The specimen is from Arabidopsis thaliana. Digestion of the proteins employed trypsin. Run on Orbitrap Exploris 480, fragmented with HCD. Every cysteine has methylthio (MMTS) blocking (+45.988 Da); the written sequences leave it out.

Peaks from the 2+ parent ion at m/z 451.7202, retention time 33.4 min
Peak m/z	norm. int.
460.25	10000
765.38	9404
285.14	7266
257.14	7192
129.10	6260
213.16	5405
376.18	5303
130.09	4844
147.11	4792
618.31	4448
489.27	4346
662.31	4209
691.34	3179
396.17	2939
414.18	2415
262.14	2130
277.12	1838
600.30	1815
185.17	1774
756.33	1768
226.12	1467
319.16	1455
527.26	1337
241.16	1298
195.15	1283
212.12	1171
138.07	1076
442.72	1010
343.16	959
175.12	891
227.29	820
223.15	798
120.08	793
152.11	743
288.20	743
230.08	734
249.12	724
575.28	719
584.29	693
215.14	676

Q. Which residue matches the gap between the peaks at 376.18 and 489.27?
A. Gap 113.09: leucine or isoleucine (L/I), residue mass 113.08.

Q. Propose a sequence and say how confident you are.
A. HFEIGGDK 99%

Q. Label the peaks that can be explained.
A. 147.11 is y1+, 262.14 is y2+, 319.16 is y3+, 376.18 is y4+, 489.27 is y5+, 618.31 is y6+, 765.38 is y7+, 285.14 is b2+, 414.18 is b3+, 527.26 is b4+, 584.29 is b5+, 756.33 is b7+, 129.10 is y1-H2O+, 130.09 is y1-NH3+, 600.30 is y6-H2O+, 396.17 is b3-H2O+, 257.14 is a2+, 442.72 is precursor-H2O++, 230.08 is GGD internal, 249.12 is FE-CO internal, 277.12 is FE internal, 343.16 is IGGD internal, 120.08 is imm(F)

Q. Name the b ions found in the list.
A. b2, b3, b4, b5 and b7.

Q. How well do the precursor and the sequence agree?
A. With a calculated m/z of 451.7220, the error comes to -3.9 ppm.

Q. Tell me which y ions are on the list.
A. y1, y2, y3, y4, y5, y6 and y7.